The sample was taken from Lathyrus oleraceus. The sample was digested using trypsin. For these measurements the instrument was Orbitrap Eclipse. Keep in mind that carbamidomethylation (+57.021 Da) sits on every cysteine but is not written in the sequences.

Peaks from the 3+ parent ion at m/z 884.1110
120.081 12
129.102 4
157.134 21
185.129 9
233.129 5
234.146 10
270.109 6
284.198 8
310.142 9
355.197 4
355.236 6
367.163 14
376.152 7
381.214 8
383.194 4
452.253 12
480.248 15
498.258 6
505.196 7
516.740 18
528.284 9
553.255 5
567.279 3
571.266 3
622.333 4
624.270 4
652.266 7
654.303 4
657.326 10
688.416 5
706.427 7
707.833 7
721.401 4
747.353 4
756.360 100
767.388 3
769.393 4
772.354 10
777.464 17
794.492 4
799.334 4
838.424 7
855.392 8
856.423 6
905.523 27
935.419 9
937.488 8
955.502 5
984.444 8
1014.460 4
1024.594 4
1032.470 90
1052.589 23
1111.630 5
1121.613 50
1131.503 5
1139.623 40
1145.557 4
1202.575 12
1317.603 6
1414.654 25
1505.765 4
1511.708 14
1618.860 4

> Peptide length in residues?
Its length is 24 residues.

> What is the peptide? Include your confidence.
* AIVALTHAQFSPPDGLPYDEFFSK 0.99

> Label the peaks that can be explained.
120.081 is imm(F), 129.102 is y1-18, 157.134 is a2, 185.129 is b2, 234.146 is y2, 270.109 is int PDG, 284.198 is b3, 310.142 is int PPD, 355.236 is b4, 367.163 is int PPDG, 376.152 is int PYD, 381.214 is y3, 383.194 is int PDGL, 480.248 is int PPDGL, 505.196 is int PYDE, 516.740 is y8^2, 528.284 is y4, 652.266 is int PYDEF, 657.326 is y5, 688.416 is b7-18, 706.427 is b7, 707.833 is y12^2, 747.353 is y13-18^2, 756.360 is y13^2, 772.354 is y6, 777.464 is b8, 799.334 is int PYDEFF, 905.523 is b9, 935.419 is y7, 1014.460 is y8-18, 1024.594 is a10, 1032.470 is y8, 1052.589 is b10, 1111.630 is a11, 1121.613 is b11-18, 1139.623 is b11, 1145.557 is y9, 1202.575 is y10, 1317.603 is y11, 1414.654 is y12, 1511.708 is y13, 1618.860 is b16

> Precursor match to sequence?
The m/z should be 884.1111 in theory, so the error is -0.1 ppm.

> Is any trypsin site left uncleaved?
Zero.